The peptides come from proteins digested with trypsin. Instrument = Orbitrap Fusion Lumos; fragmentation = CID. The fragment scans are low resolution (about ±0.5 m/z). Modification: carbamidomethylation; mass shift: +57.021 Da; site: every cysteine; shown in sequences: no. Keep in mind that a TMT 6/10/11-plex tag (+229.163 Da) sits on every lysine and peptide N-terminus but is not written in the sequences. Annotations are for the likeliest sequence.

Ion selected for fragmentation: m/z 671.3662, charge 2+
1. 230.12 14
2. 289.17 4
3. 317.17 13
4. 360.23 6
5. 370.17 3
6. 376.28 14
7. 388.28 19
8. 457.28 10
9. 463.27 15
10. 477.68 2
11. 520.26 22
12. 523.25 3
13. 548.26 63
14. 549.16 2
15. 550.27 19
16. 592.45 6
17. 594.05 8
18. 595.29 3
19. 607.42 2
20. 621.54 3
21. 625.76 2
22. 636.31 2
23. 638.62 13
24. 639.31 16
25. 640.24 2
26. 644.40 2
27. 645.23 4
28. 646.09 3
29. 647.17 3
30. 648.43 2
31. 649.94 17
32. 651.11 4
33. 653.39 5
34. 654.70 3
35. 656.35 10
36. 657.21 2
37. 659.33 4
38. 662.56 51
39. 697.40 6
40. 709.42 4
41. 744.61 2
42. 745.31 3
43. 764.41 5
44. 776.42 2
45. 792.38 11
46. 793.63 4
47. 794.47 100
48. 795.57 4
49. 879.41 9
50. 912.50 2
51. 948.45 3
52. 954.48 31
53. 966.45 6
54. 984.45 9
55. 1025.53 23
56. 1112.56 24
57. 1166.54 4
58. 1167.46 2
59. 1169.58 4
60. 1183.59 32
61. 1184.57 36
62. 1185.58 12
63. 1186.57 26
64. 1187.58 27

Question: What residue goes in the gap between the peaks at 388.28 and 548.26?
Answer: Difference 159.98, in line with cysteine (C) with carbamidomethylation (residue mass 160.03).

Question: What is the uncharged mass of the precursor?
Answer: 1340.718 Da; that is (m/z − 1.00728) times 2.

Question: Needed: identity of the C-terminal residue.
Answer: The residue is lysine (K).

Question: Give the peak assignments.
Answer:
* 376.28 = y1
* 463.27 = y2
* 550.27 = y3
* 697.40 = y4
* 794.47 = y5
* 954.48 = y6
* 477.68 = y6(2+)
* 1025.53 = y7
* 317.17 = b1
* 388.28 = b2
* 548.26 = b3
* 645.23 = b4
* 792.38 = b5
* 879.41 = b6
* 966.45 = b7
* 776.42 = y5-H2O
* 370.17 = b2-H2O
* 948.45 = b7-H2O
* 289.17 = a1
* 360.23 = a2
* 520.26 = a3
* 764.41 = a5
* 662.56 = precursor-H2O(2+)
* 549.16 = b3 isotope
* 795.57 = y5 isotope

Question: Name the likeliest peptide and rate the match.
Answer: SACPFSSK
Confidence: 99%